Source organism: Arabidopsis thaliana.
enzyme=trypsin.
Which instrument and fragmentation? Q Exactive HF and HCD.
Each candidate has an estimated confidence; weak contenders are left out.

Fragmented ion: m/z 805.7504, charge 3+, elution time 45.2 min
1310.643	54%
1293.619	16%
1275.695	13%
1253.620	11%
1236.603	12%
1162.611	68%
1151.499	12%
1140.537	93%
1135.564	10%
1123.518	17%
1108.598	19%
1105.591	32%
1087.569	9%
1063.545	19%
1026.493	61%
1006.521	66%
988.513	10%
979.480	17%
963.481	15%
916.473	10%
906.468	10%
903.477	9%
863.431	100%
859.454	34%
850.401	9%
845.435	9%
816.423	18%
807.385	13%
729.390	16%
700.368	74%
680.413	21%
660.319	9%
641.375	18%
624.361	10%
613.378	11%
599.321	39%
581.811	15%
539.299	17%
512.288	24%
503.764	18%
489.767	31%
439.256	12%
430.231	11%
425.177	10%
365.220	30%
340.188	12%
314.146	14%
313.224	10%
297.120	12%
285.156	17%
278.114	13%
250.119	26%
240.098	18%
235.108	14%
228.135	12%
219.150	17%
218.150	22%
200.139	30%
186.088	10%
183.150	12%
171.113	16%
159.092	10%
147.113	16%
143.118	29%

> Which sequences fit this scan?
AKLKDSTDFVGINYYTSFFAK
Certainty: 99%
Alternatives: none found

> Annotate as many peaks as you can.
- y_1+, 147.113
- y_2+, 218.150
- y_3+, 365.220
- y_4+, 512.288
- y_5+, 599.321
- y_6+, 700.368
- y_7+, 863.431
- y_8+, 1026.493
- y_9+, 1140.537
- y_10+, 1253.620
- y_11+, 1310.643
- b_2+, 200.139
- b_3+, 313.224
- b_8+, 859.454
- b_8++, 430.231
- b_9+, 1006.521
- b_9++, 503.764
- b_10+, 1105.591
- b_11+, 1162.611
- b_11++, 581.811
- b_12+, 1275.695
- y_9-NH3+, 1123.518
- y_10-NH3+, 1236.603
- y_11-NH3+, 1293.619
- b_9-H2O+, 988.513
- int. GI-CO, 143.118
- int. GI, 171.113
- int. IN, 228.135
- int. SF, 235.108
- int. NY-CO, 250.119
- int. NY, 278.114
- int. GIN, 285.156

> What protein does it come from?
Beta-glucosidase 19 (BGLU19, Q9LIF9), residues 331 to 351 (shared; other genes: 2).